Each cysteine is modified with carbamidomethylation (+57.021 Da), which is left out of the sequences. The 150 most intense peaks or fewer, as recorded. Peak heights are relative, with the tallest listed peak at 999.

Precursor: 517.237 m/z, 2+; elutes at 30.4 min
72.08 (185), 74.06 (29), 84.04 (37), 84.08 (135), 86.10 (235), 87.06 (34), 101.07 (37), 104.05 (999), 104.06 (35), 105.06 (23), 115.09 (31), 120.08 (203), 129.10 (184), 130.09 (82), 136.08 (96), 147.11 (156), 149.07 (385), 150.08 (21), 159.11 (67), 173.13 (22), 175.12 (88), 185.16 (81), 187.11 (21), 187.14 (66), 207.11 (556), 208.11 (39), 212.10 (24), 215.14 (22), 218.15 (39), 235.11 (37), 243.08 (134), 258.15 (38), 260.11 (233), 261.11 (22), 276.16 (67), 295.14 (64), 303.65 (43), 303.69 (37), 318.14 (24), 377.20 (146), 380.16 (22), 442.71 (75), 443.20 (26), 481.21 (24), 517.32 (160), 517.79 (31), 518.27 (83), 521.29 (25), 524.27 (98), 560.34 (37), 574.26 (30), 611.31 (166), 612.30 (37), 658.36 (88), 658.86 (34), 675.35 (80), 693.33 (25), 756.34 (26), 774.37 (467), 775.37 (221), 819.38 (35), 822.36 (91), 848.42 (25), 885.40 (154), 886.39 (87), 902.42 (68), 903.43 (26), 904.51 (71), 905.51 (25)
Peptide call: MQYSFTEK
Match probability: 0.99
Modified residues: none; Calculated monoisotopic mass: 1032.4586 Da; Matched intensity: 66%; Cleavages seen: 7 of 7; Observed mass: 1032.459 Da
Peaks accounted for: 147.11 -> y(1), 276.16 -> y(2), 377.20 -> y(3), 524.27 -> y(4), 611.31 -> y(5), 774.37 -> y(6), 902.42 -> y(7), 260.11 -> b(2), 129.10 -> y(1)-H2O, 130.09 -> y(1)-NH3, 258.15 -> y(2)-H2O, 756.34 -> y(6)-H2O, 885.40 -> y(7)-NH3, 442.71 -> y(7)-H2O++, 443.20 -> y(7)-NH3++, 243.08 -> b(2)-NH3, 207.11 -> int(SF-CO), 235.11 -> int(SF), 74.06 -> T immonium, 84.04 -> E-H2O immonium, 84.08 -> K-NH3 immonium, 101.07 -> Q immonium, 104.05 -> M immonium, 120.08 -> F immonium, 136.08 -> Y immonium, 105.06 -> M immonium isotope, 208.11 -> int(SF-CO) isotope, 261.11 -> b(2) isotope, 775.37 -> y(6) isotope, 886.39 -> y(7)-NH3 isotope, 903.43 -> y(7) isotope

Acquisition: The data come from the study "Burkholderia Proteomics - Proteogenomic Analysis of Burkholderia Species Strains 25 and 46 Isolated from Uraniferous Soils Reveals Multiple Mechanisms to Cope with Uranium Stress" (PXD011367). organism=Burkholderia sp. H5.7(2011). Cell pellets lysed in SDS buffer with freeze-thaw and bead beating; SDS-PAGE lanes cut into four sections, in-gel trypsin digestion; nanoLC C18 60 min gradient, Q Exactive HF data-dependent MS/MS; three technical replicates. The sample: strain: SRS-46; genome: SAMN08567954; material: cells; treatment: uranyl nitrate; dose: 1000 µM uranium; time: 1 day; medium: 4 M medium with 0.04% yeast extract. Protein cleavage by trypsin.